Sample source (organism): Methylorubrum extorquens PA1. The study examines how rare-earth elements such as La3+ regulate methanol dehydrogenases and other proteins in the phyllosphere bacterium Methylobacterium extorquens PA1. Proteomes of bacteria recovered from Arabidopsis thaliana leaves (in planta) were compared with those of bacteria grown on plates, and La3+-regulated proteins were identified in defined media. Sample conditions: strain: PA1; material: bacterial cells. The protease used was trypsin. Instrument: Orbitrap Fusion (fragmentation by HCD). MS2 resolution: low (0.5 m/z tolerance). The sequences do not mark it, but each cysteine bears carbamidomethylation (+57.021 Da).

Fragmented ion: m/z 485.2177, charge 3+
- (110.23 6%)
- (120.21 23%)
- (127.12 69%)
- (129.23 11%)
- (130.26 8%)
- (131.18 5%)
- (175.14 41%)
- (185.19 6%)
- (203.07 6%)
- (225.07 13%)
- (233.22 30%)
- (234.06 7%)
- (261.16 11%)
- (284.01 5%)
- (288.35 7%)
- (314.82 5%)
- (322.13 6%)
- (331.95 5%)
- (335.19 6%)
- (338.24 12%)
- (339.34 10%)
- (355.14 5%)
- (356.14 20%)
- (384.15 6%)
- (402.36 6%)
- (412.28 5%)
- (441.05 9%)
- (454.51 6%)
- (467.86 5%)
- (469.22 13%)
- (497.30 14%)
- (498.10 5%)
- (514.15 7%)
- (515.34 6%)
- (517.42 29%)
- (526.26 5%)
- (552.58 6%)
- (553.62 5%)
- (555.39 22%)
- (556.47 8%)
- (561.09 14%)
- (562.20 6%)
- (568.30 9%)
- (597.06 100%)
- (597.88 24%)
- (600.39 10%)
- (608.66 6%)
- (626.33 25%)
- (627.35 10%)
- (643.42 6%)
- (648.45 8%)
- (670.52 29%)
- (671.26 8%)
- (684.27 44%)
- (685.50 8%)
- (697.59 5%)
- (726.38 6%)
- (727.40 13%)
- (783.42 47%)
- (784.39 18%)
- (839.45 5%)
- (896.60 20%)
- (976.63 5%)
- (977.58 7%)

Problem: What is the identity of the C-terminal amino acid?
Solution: Arginine (R).

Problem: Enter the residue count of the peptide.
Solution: Length: 12 residues.

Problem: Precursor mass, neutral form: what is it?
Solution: By the relation M = (m/z − 1.00728) × 3, M is 1452.631 Da.

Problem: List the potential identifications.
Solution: {"AMMSHIVEGYCR": "99%"}

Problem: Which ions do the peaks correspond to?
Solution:
175.14 → y1
335.19 → y2
555.39 → y4
684.27 → y5
783.42 → y6
896.60 → y7
517.42 → y8(2+)
561.09 → y9(2+)
626.33 → y10(2+)
203.07 → b2
671.26 → b6
185.19 → b2-18
110.23 → imm(H)
556.47 → y4 M+1
784.39 → y6 M+1

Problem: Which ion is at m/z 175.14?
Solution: That peak, m/z 175.14, is y1: the last residue (R), charge 1+.

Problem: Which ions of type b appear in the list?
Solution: b2 and b6.

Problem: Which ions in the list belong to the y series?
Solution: y1, y2, y4, y5, y6, y7, y8, y9 and y10.